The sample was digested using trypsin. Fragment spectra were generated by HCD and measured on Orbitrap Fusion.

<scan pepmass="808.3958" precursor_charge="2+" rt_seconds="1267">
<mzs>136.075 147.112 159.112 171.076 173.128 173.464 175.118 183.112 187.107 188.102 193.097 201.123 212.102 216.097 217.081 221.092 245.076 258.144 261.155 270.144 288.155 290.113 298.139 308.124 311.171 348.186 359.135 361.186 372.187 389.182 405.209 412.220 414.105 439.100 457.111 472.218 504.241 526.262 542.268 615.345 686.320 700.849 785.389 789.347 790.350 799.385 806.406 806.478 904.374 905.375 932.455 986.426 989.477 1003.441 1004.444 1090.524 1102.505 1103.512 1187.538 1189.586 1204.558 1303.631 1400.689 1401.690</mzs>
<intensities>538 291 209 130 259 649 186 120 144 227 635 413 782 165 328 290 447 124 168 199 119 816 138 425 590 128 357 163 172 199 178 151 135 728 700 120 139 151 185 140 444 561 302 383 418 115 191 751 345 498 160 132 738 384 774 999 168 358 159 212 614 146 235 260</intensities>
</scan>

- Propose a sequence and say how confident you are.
  1. NTPNVTGFVGSHGGGSK - secure, 99%

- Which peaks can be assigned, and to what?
  y1 = 147.112, a2 = 188.102, b2 = 216.097, int(VTG) = 258.144, int(PNV) = 311.171, y4 = 348.186, int(GFVG) = 361.186, int(NVTG) = 372.187, y5 = 405.209, int(TPNV) = 412.220, b5 = 526.262, y6 = 542.268, y8 = 686.320, y15++ = 700.849, y9 = 785.389, precursor-H2O++ = 799.385, y10 = 932.455, y11 = 989.477, y12 = 1090.524, y13 = 1189.586, y14 = 1303.631, y15 = 1400.689, y15 13C = 1401.690

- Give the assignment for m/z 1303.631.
  m/z 1303.631: y14, the last 14 residues (NVTGFVGSHGGGSK), charge 1+.

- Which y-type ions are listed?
  y1, y4, y5, y6, y8, y9, y10, y11, y12, y13, y14 and y15.

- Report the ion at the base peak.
  Ion y12 is the peak at m/z 1090.524: the last 12 residues (TGFVGSHGGGSK), charge 1+.